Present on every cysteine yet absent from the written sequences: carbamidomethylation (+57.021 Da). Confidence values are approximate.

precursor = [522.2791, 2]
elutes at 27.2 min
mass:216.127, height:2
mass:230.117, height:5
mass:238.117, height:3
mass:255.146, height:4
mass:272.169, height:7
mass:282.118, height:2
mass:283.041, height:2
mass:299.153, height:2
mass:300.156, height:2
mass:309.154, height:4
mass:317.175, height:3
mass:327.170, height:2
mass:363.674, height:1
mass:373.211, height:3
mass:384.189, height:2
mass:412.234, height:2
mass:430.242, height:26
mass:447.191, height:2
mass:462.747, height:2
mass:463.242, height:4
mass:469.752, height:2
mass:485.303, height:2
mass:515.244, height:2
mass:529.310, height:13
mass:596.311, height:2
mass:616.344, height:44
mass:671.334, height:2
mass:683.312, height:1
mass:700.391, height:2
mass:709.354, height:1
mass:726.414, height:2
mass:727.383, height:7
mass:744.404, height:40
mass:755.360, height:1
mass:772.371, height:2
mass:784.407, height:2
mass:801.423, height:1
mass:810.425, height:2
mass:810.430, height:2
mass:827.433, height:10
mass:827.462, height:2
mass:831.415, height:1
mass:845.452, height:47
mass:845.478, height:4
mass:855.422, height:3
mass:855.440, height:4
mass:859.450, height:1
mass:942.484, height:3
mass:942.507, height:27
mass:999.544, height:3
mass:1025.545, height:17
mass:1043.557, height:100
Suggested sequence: TPTQSVGTPR, high
Mods: none; Elemental formula: C43H74N14O16; Calculated monoisotopic mass: 1042.5407 Da; Error: +2.8 ppm; Cleavages seen: 8 of 9
Annotated peaks:
- y2-17, 255.146
- y2, 272.169
- b3, 300.156
- y4-18, 412.234
- y4, 430.242
- y9-18^2, 462.747
- y9-17^2, 463.242
- b5, 515.244
- y5, 529.310
- b6-18, 596.311
- y6, 616.344
- b7, 671.334
- y7-17, 727.383
- y7, 744.404
- b8-17, 755.360
- b8, 772.371
- y8-18, 827.433
- y8, 845.452
- y9, 942.507
- parent, 1043.557

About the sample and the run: Sampled organism(s): Xenopus laevis. Conditions of this sample: material: chromatin immunoprecipitate from sperm nuclei replicated in egg extract; extract: formaldehyde cross-linked chromatin immunoprecipitation, in-gel tryptic digest. The protease used was trypsin. Note that the instrument was TripleTOF 4600.